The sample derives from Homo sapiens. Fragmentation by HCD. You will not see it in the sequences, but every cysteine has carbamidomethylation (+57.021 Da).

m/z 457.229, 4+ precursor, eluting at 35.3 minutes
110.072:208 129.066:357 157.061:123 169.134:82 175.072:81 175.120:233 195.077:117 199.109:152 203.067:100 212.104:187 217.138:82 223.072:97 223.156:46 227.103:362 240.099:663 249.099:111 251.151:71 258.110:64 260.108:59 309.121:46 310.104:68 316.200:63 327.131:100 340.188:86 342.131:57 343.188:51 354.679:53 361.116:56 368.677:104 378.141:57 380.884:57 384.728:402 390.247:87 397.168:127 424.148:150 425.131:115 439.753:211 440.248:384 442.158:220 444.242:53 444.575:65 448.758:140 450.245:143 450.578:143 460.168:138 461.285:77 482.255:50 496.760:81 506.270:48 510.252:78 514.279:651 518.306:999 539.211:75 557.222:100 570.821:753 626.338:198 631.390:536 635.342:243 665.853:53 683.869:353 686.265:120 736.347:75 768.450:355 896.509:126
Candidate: EQSDPELMQHLGASKR
Assignment confidence: very strong
PTMs: none; Chemical formula: C75H124N24O27S; Calculated monoisotopic mass: 1824.8788 Da; Bonds covered: 12 of 15; Protein's organism: Homo sapiens; Observed mass: 1824.887 Da
Assignments: y5 518.306; y10(2+) 570.821; b2-H2O 240.099; y9(2+) 514.279; y6 631.390; y7(2+) 384.728; y8-NH3(2+) 440.248; int(PE) 227.103; int(GA) 129.066; y7 768.450; y12(2+) 683.869; y11(2+) 635.342; y1 175.120; b4-H2O 442.158; y8-H2O(2+) 439.753; Imm-H 110.072; y11-H2O(2+) 626.338; int(PE-CO) 199.109; y8(2+) 448.758; b4 460.168; int(MQH) 397.168; y8 896.509; b6 686.265; b5 557.222; b3-H2O 327.131; int(SD) 203.067; y3 390.247; int(PEL) 340.188; int(SD-CO) 175.072; int(LMQH) 510.252; y4 461.285; b5-H2O 539.211; int(PELMQH) 736.347; int(HL) 251.151; b2 258.110; y6(2+) 316.200; int(MQ) 260.108; int(DPE) 342.131; y10(3+) 380.884; y9(3+) 343.188; int(HL-CO) 223.156